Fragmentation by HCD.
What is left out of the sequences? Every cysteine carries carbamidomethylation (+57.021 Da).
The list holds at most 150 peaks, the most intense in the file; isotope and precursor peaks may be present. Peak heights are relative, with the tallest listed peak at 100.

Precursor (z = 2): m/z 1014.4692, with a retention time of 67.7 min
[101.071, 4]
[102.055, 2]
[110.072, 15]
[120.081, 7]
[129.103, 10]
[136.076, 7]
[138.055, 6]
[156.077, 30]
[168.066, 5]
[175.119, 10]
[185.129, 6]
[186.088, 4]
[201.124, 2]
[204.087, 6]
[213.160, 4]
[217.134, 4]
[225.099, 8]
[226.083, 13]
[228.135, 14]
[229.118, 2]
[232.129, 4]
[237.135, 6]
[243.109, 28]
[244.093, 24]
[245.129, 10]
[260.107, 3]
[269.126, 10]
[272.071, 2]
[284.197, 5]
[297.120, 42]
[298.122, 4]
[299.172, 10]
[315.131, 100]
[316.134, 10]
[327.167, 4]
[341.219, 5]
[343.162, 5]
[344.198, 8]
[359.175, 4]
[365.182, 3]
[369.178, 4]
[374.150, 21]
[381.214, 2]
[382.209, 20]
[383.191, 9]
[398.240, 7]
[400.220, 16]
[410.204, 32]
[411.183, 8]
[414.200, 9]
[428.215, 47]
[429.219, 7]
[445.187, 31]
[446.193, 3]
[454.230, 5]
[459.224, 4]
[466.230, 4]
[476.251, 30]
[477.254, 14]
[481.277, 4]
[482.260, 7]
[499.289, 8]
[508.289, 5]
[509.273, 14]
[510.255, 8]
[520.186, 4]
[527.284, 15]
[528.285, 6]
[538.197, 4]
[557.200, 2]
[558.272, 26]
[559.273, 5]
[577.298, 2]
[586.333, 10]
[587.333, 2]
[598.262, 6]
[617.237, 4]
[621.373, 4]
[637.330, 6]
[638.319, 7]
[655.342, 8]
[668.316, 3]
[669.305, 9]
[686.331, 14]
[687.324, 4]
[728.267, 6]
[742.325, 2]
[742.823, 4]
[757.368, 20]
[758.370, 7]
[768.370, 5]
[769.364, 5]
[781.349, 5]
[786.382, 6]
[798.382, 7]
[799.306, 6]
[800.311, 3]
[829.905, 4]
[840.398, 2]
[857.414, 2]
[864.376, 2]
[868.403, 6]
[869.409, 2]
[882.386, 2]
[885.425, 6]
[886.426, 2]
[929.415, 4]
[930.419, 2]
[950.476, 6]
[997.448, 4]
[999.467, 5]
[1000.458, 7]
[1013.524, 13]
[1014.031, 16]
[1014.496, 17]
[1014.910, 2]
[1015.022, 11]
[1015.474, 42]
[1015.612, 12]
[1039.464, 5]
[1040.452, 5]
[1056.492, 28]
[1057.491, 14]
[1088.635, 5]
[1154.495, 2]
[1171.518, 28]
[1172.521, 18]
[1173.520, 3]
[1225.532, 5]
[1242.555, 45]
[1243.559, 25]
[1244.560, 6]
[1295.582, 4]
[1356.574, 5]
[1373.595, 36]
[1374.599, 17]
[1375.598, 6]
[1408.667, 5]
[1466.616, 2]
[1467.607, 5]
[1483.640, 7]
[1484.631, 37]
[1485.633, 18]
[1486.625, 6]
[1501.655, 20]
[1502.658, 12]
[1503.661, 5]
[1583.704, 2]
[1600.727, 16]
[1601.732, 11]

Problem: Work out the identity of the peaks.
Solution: 101.071 -> Imm-Q, 102.055 -> a(1), 110.072 -> Imm-H, 156.077 -> y(1), 185.129 -> internal-AL, 186.088 -> internal-NA, 213.160 -> internal-LV, 225.099 -> y(2)-H2O, 226.083 -> b(2)-H2O, 228.135 -> internal-VQ, 243.109 -> y(2), 244.093 -> b(2), 260.107 -> internal-QM, 284.197 -> internal-ALV, 297.120 -> b(3)-H2O, 298.122 -> b(3)-H2O+i, 299.172 -> internal-NAL, 315.131 -> b(3), 316.134 -> b(3)+i, 341.219 -> internal-LVQ, 359.175 -> internal-VQM, 374.150 -> y(3), 398.240 -> internal-NALV, 400.220 -> a(4), 410.204 -> b(4)-H2O, 428.215 -> b(4), 429.219 -> b(4)+i, 445.187 -> y(4), 446.193 -> y(4)+i, 499.289 -> a(5), 509.273 -> b(5)-H2O, 510.255 -> b(5)-NH3, 527.284 -> b(5), 528.285 -> b(5)+i, 558.272 -> y(5), 559.273 -> y(5)+i, 637.330 -> b(6)-H2O, 638.319 -> b(6)-NH3, 655.342 -> b(6), 668.316 -> y(6)-H2O, 669.305 -> y(6)-NH3, 686.331 -> y(6), 742.325 -> y(14)-H2O(2+), 742.823 -> y(14)-NH3(2+), 757.368 -> y(7), 758.370 -> y(7)+i, 768.370 -> b(7)-H2O, 769.364 -> b(7)-NH3, 786.382 -> b(7), 840.398 -> b(8)-NH3, 857.414 -> b(8), 868.403 -> y(8)-NH3, 869.409 -> y(8)-NH3+i, 885.425 -> y(8), 886.426 -> y(8)+i, 999.467 -> y(9), 1039.464 -> y(10)-NH3, 1056.492 -> y(10), 1057.491 -> y(10)+i, 1154.495 -> y(11)-NH3, 1171.518 -> y(11), 1172.521 -> y(11)+i, 1173.520 -> y(11)+2i, 1225.532 -> y(12)-NH3, 1242.555 -> y(12), 1243.559 -> y(12)+i, 1244.560 -> y(12)+2i, 1356.574 -> y(13)-NH3, 1373.595 -> y(13), 1374.599 -> y(13)+i, 1375.598 -> y(13)+2i, 1483.640 -> y(14)-H2O, 1484.631 -> y(14)-NH3, 1485.633 -> y(14)-NH3+i, 1486.625 -> y(14)-NH3+2i, 1501.655 -> y(14), 1502.658 -> y(14)+i, 1503.661 -> y(14)+2i, 1583.704 -> y(15)-NH3, 1600.727 -> y(15), 1601.732 -> y(15)+i

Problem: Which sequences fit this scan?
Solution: ENALVQMADGNQAQLAMSH, 0.99

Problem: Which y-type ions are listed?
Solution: y1, y2, y3, y4, y5, y6, y7, y8, y9, y10, y11, y12, y13, y14 and y15.